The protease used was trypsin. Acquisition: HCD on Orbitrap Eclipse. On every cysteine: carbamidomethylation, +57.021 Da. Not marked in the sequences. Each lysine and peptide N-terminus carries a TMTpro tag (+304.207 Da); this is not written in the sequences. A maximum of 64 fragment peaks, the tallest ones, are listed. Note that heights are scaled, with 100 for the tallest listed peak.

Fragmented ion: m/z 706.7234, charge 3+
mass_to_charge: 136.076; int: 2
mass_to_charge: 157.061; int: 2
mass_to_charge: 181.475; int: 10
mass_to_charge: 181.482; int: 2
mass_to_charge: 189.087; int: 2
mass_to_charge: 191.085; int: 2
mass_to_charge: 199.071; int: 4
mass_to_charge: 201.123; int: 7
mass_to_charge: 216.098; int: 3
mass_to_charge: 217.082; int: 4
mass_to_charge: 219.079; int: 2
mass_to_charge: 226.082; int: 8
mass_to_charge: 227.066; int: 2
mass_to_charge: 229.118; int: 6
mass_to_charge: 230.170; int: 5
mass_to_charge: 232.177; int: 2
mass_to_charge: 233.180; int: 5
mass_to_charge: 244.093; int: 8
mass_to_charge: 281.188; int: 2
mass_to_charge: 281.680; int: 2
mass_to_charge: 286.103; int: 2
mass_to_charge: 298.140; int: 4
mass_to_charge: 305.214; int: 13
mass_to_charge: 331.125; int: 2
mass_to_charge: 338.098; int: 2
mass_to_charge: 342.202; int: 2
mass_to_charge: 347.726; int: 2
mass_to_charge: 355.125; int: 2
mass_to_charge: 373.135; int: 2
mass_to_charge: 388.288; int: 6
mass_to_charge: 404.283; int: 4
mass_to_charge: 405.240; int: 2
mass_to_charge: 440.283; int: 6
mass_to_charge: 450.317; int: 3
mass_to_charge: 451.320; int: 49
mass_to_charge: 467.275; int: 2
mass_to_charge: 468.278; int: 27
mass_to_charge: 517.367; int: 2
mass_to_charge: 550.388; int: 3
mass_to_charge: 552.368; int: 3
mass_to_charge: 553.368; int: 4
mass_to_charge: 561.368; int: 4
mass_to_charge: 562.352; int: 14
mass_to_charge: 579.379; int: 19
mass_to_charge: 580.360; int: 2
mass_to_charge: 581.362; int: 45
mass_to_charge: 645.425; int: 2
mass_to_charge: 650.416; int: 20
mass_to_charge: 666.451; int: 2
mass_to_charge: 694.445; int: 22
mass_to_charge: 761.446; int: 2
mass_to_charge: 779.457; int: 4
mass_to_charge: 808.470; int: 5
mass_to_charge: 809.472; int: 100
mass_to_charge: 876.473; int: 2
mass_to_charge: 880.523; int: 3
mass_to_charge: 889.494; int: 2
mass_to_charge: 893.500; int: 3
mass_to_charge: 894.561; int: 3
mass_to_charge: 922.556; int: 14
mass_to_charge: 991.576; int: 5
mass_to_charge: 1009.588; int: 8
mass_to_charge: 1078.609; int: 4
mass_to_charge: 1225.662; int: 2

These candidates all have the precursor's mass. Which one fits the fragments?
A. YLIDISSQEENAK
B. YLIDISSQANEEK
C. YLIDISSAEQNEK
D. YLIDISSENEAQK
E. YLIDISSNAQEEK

Answer D: YLIDISSENEAQK.

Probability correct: 0.99
What each peak is: 136.076 immonium Y, 189.087 int. SE-CO, 199.071 int. SE-H2O, 201.123 int. IS, 216.098 int. EN-CO, 217.082 int. SE, 226.082 int. EN-H2O, 229.118 int. ID, 244.093 int. EN, 281.680 y2-NH3(2+), 305.214 cleaved tag, 331.125 int. SEN, 342.202 int. LID, 355.125 int. ENE-H2O, 373.135 int. ENE, 440.283 a1, 451.320 y1, 468.278 b1, 553.368 a2, 561.368 y2-H2O, 562.352 y2-NH3, 579.379 y2, 581.362 b2, 650.416 y3, 666.451 a3, 694.445 b3, 761.446 y4-H2O, 779.457 y4, 809.472 b4, 876.473 y5-NH3, 893.500 y5, 894.561 a5, 922.556 b5, 991.576 b6-H2O, 1009.588 b6, 1078.609 b7-H2O, 1225.662 b8